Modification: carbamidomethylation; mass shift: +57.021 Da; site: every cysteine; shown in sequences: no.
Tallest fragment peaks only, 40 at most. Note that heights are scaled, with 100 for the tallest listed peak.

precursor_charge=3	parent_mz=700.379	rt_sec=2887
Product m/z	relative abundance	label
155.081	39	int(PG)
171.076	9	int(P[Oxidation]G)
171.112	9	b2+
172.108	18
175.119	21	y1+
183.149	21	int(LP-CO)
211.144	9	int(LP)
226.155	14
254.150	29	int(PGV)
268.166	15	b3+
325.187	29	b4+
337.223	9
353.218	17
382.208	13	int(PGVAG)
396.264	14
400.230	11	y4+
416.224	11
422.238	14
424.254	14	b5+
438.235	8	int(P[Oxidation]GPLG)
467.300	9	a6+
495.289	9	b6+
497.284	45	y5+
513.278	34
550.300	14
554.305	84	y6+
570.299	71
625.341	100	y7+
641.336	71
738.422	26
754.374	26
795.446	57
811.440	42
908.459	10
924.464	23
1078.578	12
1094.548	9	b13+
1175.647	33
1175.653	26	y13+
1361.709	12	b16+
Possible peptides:
1. GLPGVAGSVGEP[Oxidation]GPLGIAGPPGAR, probability 70%
Precursor neutral mass: 2098.115 Da

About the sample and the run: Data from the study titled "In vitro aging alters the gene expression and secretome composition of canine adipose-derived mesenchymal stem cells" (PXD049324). The sample under study is from Canis lupus familiaris. Experimental condition: strain: adipose-derived mesenchymal stem cells; material: secretome (conditioned culture medium); health: healthy donor; medium: serum-free DMEM low glucose, 48 h; extract: TCA/deoxycholate protein precipitation, trypsin digest. Digested with trypsin. What were the spectra measured on? Q Exactive Plus.